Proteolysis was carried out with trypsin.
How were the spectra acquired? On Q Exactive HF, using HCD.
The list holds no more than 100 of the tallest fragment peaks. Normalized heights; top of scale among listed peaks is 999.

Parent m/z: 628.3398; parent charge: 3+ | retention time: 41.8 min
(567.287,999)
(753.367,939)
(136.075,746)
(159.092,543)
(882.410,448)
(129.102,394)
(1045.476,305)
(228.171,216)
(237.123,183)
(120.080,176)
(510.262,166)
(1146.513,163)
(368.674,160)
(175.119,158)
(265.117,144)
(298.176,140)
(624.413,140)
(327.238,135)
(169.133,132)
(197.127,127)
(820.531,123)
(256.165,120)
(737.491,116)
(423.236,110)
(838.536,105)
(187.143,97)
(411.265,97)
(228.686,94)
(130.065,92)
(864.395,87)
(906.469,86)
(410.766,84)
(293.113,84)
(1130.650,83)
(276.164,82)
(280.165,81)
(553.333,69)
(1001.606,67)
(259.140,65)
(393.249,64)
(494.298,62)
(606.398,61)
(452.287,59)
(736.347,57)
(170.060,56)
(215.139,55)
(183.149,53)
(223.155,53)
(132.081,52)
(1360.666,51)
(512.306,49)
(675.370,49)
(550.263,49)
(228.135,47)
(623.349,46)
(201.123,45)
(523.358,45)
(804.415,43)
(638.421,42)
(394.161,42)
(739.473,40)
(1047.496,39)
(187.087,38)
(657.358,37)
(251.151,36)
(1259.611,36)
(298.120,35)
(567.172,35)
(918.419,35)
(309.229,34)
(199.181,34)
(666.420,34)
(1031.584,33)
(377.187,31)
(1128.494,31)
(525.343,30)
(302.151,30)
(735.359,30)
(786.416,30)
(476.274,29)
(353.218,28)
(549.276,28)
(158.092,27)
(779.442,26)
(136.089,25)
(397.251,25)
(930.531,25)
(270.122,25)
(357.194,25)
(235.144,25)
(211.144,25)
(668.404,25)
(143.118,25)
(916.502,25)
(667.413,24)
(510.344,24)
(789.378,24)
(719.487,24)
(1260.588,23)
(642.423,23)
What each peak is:
y(1)+: 175.119
y(2)+: 276.164
y(3)+: 423.236
y(4)+: 510.262
y(5)+: 567.287
y(6)+: 753.367
y(6)++: 377.187
y(7)+: 882.410
y(8)+: 1045.476
y(9)+: 1146.513
y(10)+: 1259.611
y(11)+: 1360.666
b(2)+: 228.171
b(3)+: 327.238
b(5)+: 523.358
b(6)+: 624.413
b(7)+: 737.491
b(8)+: 838.536
b(9)+: 1001.606
b(10)+: 1130.650
b(14)++: 804.415
y(1)-NH3+: 158.092
y(2)-NH3+: 259.140
y(5)-H2O+: 549.276
y(5)-NH3+: 550.263
y(6)-H2O+: 735.359
y(6)-NH3+: 736.347
y(6)-NH3++: 368.674
y(7)-H2O+: 864.395
y(9)-H2O+: 1128.494
b(2)-NH3+: 211.144
b(3)-H2O+: 309.229
b(6)-H2O+: 606.398
b(7)-H2O+: 719.487
b(8)-H2O+: 820.531
b(8)-H2O++: 410.766
b(8)-NH3++: 411.265
internal VP-CO: 169.133
internal TI-CO: 187.143
internal VP: 197.127
internal VT: 201.123
internal TI: 215.139
internal TY-CO: 237.123
internal TY: 265.117
internal PVT-H2O: 280.165
internal YE: 293.113
internal PVT: 298.176
internal TYE: 394.161
internal PVTIT: 512.306
internal PVTITY: 675.370
immonium F: 120.080
immonium Y: 136.075
immonium W: 159.092
Call: VKVPVTITYEWGSFTR (prob. 99%)
Monoisotopic mass: 1881.9989 Da
Error: -0.7 ppm
Bond coverage: 13 of 15
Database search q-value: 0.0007
Measured neutral mass: 1881.998 Da
Order not fixed by the main ion series: V1-K2, P4-V5